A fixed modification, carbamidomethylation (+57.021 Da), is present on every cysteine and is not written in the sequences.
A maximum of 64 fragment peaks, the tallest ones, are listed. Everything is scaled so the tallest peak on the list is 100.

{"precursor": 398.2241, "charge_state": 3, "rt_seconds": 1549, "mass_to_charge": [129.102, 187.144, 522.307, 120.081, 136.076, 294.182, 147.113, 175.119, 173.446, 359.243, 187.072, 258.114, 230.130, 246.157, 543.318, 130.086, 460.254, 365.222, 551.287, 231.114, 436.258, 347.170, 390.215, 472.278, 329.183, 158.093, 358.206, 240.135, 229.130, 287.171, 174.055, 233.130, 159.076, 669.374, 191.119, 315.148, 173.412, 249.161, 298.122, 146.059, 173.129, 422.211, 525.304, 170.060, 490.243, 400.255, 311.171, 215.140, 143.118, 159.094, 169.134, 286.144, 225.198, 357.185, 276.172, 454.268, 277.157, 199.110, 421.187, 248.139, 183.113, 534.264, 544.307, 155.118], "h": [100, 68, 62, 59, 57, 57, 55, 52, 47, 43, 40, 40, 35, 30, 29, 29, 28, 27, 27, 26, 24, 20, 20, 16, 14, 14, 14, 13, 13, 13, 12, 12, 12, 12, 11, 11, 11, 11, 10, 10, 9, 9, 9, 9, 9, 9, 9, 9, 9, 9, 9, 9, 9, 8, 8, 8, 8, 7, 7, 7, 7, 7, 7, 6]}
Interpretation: TLKEAVDAAFK
Posterior probability: 0.99
Close rivals: none in contention
Modified residues: none
Chemical formula: C54H89N13O17
Theoretical neutral mass: 1191.6499 Da
Matched intensity: 41%
Backbone bonds with an ion: 8 of 10
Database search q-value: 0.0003
Organism: Fusobacterium nucleatum
Measured neutral mass: 1191.650 Da
Order taken from the database: T1-L2, K3-E4
Peaks accounted for: y1-H2O (129.10) | a2 (187.14) | imm. F (120.08) | y2 (294.18) | y1 (147.11) | b5 (543.32) | y1-NH3 (130.09) | y3 (365.22) | y5 (551.29) | y4 (436.26) | b4 (472.28) | KEA internal (329.18) | b5-H2O (525.30) | KEA-H2O internal (311.17) | b2 (215.14) | y2-H2O (276.17) | b4-H2O (454.27) | y2-NH3 (277.16) | y3++ (183.11) | y5-NH3 (534.26)

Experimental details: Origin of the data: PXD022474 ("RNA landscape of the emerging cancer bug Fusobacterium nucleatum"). Species of origin: Fusobacterium nucleatum subsp. nucleatum ATCC 23726. Sample details: strain: ATCC 23726. Enzyme: trypsin. Fragmentation by HCD; spectra measured on Orbitrap Fusion.